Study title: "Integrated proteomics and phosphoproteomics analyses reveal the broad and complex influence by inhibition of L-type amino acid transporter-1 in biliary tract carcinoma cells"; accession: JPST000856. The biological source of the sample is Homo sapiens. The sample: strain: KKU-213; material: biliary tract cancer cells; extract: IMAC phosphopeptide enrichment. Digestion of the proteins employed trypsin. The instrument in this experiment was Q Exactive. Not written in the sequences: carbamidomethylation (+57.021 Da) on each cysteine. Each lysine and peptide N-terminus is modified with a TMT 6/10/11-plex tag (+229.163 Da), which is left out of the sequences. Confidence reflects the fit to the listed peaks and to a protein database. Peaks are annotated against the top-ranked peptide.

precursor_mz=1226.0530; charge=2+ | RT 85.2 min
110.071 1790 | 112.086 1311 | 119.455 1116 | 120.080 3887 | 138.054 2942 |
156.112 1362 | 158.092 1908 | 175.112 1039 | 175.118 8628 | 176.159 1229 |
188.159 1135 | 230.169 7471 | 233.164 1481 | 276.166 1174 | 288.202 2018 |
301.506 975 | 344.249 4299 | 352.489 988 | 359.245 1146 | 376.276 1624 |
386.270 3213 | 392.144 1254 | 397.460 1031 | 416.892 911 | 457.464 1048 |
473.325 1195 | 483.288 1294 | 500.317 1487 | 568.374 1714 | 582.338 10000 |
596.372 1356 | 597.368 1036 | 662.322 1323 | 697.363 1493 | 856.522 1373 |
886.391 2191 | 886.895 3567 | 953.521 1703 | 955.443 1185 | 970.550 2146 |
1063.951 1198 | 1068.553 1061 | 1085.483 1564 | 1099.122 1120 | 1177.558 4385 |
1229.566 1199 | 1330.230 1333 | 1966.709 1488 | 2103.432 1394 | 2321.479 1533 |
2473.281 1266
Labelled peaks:
  112.086 immonium R-17
  120.080 immonium F
  158.092 y1-17
  175.118 y1
  230.169 intact tag
  288.202 y2
  386.270 b1
  392.144 EDF internal
  483.288 b2-17
  500.317 b2
  582.338 y4
  596.372 b3-17
  697.363 y5
  886.391 b13-98(2+)
  886.895 b13-98(2+) M+1
  953.521 b6-17
  955.443 y7
  970.550 b6
  1068.553 b7-17
Peptide: RNLLEDDS[Phospho]DEEEDFFLR (99%)
Formula: C99[13C]4H157N25[15N]O41P
Precursor error: +3.0 ppm
Matched intensity: 54%
Backbone bonds with an ion: 8 of 16
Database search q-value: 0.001
Measured neutral mass: 2450.091 Da